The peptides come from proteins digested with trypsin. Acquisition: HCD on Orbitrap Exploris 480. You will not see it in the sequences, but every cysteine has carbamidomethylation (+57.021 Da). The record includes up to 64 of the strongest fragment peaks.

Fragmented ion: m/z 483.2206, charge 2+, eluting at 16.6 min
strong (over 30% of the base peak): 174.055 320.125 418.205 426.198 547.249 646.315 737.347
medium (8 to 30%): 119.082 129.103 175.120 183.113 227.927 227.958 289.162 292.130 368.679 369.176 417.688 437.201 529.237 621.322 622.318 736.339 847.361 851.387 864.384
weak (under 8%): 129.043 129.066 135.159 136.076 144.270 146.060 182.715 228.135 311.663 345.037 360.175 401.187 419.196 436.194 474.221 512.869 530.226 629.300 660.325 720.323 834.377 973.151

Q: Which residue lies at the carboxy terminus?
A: Arginine, R.

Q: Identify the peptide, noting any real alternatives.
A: TW[Dioxidation]VEENR
Match confidence: strong, 90%

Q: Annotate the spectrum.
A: 646.315 y(5), 547.249 y(4), 418.205 y(3), 320.125 b(2), 289.162 y(2), 175.120 y(1), 864.384 y(6), 292.130 a(2), 847.361 y(6)-NH3, 529.237 y(4)-H2O, 474.221 precursor-H2O^2+, 419.196 b(3), 401.187 b(3)-H2O, 530.226 b(4)-H2O

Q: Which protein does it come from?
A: 3-hydroxyanthranilate 3,4-dioxygenase (Haao, A0AAX6NY29, Heterocephalus glaber), residues 9 to 15.

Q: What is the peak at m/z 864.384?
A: Assignment for m/z 864.384: y(6), i.e. the last 6 residues (WVEENR), charge 1+.

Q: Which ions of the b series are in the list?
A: b2 and b3.